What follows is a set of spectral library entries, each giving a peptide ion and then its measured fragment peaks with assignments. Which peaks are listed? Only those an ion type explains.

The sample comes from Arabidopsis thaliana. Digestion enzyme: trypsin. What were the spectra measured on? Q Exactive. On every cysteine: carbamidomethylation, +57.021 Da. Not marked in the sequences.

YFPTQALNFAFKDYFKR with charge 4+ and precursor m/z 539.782
428.740 [15] y(6)++,
450.288 [12] y(3),
502.271 [28] y(7)++,
511.286 [7] int PTQAL,
537.793 [50] y(8)++,
611.325 [61] y(9)++,
613.352 [46] y(4),
616.001 [50] y(15)+++,
625.334 [20] int PTQALN,
659.837 [20] y(10)-NH3++,
668.350 [75] y(10)++,
691.313 [4] b(6)-NH3,
708.342 [14] b(6),
711.349 [6] y(5)-NH3,
716.386 [9] y(11)-NH3++,
724.886 [47] y(11)++,
728.373 [95] y(5),
751.905 [13] y(12)-NH3++,
760.412 [83] y(12)++,
815.928 [57] y(13)-NH3++,
824.442 [52] y(13)++,
856.473 [74] y(6),
866.453 [14] y(14)-NH3++,
874.962 [87] y(14)++,
1003.540 [100] y(7),
1074.574 [78] y(8),
1221.639 [41] y(9),
1318.645 [19] y(10)-NH3,
1335.688 [64] y(10),
1448.772 [20] y(11)
Confidence: confident